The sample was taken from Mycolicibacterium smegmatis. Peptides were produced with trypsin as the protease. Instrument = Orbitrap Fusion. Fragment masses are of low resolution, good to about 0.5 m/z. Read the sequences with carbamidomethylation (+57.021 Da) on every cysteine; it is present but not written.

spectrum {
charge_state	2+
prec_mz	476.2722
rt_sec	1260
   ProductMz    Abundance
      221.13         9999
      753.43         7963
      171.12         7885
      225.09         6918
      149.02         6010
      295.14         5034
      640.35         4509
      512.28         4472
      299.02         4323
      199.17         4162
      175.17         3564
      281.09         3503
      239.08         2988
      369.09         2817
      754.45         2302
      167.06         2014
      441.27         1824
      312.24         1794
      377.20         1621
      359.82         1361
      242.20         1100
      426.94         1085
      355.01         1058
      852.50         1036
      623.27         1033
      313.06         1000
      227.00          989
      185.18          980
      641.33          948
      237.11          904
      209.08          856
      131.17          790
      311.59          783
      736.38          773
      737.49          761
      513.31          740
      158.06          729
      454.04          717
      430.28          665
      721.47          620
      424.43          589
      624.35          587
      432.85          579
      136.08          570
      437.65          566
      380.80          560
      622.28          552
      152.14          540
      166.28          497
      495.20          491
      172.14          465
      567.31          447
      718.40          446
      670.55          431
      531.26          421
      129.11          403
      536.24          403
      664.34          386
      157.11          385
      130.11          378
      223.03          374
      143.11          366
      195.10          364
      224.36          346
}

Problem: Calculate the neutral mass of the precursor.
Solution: Result 950.530 Da; calc: (m/z − 1.00728) × 2.

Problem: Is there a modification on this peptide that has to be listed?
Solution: No, there is none to report.

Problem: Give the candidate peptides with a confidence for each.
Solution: {"VVLQAHER": "99%"}

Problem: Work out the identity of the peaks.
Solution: y1-H2O 157.11; y1-NH3 158.06; a2 171.12; y1 175.17; b2 199.17; b3 312.24; y6(2+) 377.20; y7(2+) 426.94; y3 441.27; y4-NH3 495.20; y4 512.28; y4 iso1 513.31; y5-H2O 622.28; y5-NH3 623.27; y5 640.35; y5 iso1 641.33; y6-NH3 736.38; y6 753.43; y6 iso1 754.45; y7 852.50

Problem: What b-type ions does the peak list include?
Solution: b2 and b3.

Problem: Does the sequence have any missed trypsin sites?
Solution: It has none.

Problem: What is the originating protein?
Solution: Short chain oxidoreductase (MSMEG_2895, A0QWC7), residues 248 to 255.

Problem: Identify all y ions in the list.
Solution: y1, y3, y4, y5, y6 and y7.